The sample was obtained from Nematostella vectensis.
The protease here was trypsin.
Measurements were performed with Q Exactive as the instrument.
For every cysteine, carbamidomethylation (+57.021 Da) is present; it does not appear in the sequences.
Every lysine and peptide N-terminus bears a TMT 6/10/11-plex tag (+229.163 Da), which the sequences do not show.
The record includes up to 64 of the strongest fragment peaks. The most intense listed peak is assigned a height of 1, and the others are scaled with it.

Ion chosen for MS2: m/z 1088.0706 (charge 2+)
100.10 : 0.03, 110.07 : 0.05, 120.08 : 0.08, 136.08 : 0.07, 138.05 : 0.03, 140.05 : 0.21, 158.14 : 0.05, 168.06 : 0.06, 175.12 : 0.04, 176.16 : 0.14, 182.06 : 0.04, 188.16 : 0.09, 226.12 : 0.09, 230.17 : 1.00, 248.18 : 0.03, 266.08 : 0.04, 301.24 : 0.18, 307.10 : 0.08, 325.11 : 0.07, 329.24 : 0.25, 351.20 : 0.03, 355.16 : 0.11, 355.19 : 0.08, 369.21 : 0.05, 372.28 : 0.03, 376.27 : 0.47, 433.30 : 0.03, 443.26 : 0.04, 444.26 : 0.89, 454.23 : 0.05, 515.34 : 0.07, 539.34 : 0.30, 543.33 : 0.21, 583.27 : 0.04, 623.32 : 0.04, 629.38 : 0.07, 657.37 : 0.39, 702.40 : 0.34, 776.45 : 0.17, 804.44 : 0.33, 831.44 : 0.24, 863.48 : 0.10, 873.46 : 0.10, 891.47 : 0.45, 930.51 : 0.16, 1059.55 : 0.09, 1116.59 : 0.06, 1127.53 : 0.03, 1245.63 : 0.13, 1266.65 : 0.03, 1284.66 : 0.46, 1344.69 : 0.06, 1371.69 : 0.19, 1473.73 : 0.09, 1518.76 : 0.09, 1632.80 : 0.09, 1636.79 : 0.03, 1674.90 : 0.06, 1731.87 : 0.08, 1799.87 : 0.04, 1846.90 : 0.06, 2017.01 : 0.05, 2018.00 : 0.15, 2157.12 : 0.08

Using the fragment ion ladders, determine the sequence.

With a charge of 2+, the precursor at m/z 1088.0706 amounts to 2174.127 Da as a neutral molecule.

y ladder from the C-terminus, baseline water + proton = 19.018:
y1 376.27: +357.25 = K(+229.16)
y2 539.34: +163.07 = Y
y3 702.40: +163.06 = Y
y4 831.44: +129.04 = E
y5 930.51: +99.07 = V
y6 1059.55: +129.04 = E
y8 1284.66: +225.11 = a gap that may be P + Q (this step gives no order)
y9 1371.69: +87.03 = S
y10 1518.76: +147.07 = F
y11 1632.80: +114.04 = N
y12 1731.87: +99.07 = V
y13 1846.90: +115.03 = D
Mass difference, last y ion to MH+: 328.23 = V with the terminal +229.16

b series, reading in from the N-terminus, initial value a proton (1.007):
b1 329.24: +328.23 = V with the terminal +229.16
b2 444.26: +115.02 = D
b3 543.33: +99.07 = V
b4 657.37: +114.04 = N
b5 804.44: +147.07 = F
b6 891.47: +87.03 = S
b8 1116.59: +225.12 = a gap that may be P + Q (this step gives no order)
b9 1245.63: +129.04 = E
b10 1344.69: +99.06 = V
b11 1473.73: +129.04 = E
b12 1636.79: +163.06 = Y
From the last b ion to the whole peptide (MH+ - H2O): 520.33 = a gap that may be K(+229.16) + Y (this step gives no order)

Sequence with mass gaps: VDVNFS[225.12 Da]EVEYYK.

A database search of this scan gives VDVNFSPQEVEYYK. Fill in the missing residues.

Gap 225.12 -> PQ (225.111)
The peptide's calculated mass is 2174.130 Da.

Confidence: 0.99
Peak assignments:
m/z 376.27: y1
m/z 539.34: y2
m/z 702.40: y3
m/z 831.44: y4
m/z 930.51: y5
m/z 1059.55: y6
m/z 1284.66: y8
m/z 1371.69: y9
m/z 1518.76: y10
m/z 1632.80: y11
m/z 1731.87: y12
m/z 1846.90: y13
m/z 329.24: b1
m/z 444.26: b2
m/z 543.33: b3
m/z 657.37: b4
m/z 804.44: b5
m/z 891.47: b6
m/z 1116.59: b8
m/z 1245.63: b9
m/z 1344.69: b10
m/z 1473.73: b11
m/z 1636.79: b12
m/z 1799.87: b13
m/z 1266.65: y8-H2O
m/z 873.46: b6-H2O
m/z 301.24: a1
m/z 515.34: a3
m/z 629.38: a4
m/z 776.45: a5
m/z 863.48: a6
m/z 226.12: internal PQ
m/z 355.16: internal PQE
m/z 454.23: internal PQEV
m/z 583.27: internal PQEVE
m/z 120.08: F immonium
m/z 136.08: Y immonium
m/z 230.17: tag ion